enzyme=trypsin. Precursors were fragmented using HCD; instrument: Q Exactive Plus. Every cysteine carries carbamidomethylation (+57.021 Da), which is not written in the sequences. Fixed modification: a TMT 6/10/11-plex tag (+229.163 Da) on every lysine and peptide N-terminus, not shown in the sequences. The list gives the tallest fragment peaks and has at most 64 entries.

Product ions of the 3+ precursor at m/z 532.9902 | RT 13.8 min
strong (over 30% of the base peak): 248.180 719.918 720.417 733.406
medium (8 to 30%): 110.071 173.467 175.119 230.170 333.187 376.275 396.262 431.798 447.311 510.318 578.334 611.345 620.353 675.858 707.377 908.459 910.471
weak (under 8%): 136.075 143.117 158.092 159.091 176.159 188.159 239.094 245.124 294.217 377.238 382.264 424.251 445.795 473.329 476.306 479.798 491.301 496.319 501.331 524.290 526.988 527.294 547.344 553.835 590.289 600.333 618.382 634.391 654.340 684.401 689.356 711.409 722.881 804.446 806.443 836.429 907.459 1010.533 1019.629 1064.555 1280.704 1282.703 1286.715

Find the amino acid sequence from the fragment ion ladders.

Given a precursor m/z of 532.9902 and a charge of 3+, the neutral mass equals 1595.949 Da.

y ladder, starting at 19.018 for water plus a proton, read from the C-terminus:
y1 376.275: +357.257 = K(+229.16)
y2 491.301: +115.026 = D
y3 578.334: +87.033 = S
y4 707.377: +129.043 = E
y5 806.443: +99.066 = V
y7 1010.533: +204.090 = possibly F + G (order not shown)
Taking the last y ion from MH+ leaves 586.42 = K(+229.16) with the terminal +229.16

Together the steps give K[gap 204.090]VESDK, with each open stretch written as its mass.

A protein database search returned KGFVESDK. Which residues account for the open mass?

204.090 Da is GF, whose residues add up to 204.090.
Total: 1595.949 Da calculated, 1595.949 Da from the precursor.

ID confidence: very strong
Assignments:
230.170,intact tag
294.217,b1(2+)
376.275,y1
396.262,b3(2+)
445.795,b4(2+)
491.301,y2
510.318,b5(2+)
526.988,precursor-18(3+)
553.835,b6(2+)
578.334,y3
611.345,b7(2+)
707.377,y4
806.443,y5
1010.533,y7
1019.629,b5